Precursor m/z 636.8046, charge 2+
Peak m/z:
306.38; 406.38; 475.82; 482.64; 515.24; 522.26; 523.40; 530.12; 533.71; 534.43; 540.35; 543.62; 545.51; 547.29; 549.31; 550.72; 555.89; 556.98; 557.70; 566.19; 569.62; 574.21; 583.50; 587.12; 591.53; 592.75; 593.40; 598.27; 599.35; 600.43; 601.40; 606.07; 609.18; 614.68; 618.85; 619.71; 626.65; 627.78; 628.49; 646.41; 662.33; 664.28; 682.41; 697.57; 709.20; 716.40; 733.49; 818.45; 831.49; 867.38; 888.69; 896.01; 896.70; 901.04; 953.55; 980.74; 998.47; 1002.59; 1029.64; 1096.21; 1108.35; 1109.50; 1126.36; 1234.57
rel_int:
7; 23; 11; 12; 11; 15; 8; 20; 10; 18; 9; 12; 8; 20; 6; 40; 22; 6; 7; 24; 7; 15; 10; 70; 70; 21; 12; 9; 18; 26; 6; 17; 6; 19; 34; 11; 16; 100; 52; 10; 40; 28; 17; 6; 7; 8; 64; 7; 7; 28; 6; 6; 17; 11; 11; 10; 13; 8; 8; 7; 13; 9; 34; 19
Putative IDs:
  ATFGYAAGQMQK (99%)
Theoretical neutral mass: 1271.5969 Da; Backbone bonds with an ion: 10 of 11; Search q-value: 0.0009; Protein: Peptidase S8/S53 domain-containing protein (M408DRAFT_21628, A0A0C3BH50); Location: 176-187; Order taken from the database: A1-T2
Annotated peaks: 406.38 -> y3 | 522.26 -> b5-18 | 534.43 -> y4 | 540.35 -> b5 | 550.72 -> y10(2+) | 591.53 -> y5 | 593.40 -> b6-18 | 627.78 -> prec-18(2+) | 662.33 -> y6 | 664.28 -> b7-18 | 682.41 -> b7 | 716.40 -> y7-17 | 733.49 -> y7 | 867.38 -> b9 | 896.70 -> y8 | 953.55 -> y9 | 998.47 -> b10 | 1126.36 -> b11

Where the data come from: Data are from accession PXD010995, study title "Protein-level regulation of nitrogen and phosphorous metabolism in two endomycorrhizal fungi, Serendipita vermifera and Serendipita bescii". Source organism: Serendipita vermifera MAFF 305830. Sample conditions: method: 2D LC-MS/MS, LTQ Orbitrap. Digest: trypsin. Low-resolution MS/MS; allow 0.5 m/z on fragment masses.